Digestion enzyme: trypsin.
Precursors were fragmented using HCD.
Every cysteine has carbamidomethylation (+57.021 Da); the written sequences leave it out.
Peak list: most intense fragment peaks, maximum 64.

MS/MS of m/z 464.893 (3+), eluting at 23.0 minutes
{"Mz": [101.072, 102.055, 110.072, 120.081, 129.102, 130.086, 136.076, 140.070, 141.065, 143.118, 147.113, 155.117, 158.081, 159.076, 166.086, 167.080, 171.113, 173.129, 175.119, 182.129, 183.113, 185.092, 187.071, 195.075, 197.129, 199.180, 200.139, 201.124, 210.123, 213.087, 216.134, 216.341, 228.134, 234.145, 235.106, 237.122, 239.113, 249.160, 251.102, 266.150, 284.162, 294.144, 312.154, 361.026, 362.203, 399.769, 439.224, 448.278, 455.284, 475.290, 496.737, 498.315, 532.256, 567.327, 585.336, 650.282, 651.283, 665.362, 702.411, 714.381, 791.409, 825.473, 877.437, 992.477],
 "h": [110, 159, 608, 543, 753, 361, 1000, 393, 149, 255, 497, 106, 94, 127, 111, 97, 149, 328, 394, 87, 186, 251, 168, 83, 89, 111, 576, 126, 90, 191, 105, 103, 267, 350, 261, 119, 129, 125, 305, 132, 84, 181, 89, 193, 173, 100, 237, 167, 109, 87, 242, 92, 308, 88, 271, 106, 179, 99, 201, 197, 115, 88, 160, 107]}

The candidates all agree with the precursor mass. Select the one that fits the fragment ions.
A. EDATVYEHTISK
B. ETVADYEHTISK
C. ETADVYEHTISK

ETVADYEHTISK, option B.

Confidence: very high
Marked peaks: 147.113 (y1); 234.145 (y2); 448.278 (y4); 585.336 (y5); 714.381 (y6); 877.437 (y7); 439.224 (y7++); 992.477 (y8); 496.737 (y8++); 532.256 (y9++); 129.102 (y1-H2O); 130.086 (y1-NH3); 216.134 (y2-H2O); 567.327 (y5-H2O); 284.162 (y5-H2O++); 213.087 (b2-H2O); 312.154 (b3-H2O); 102.055 (a1); 110.072 (H immonium); 136.076 (Y immonium)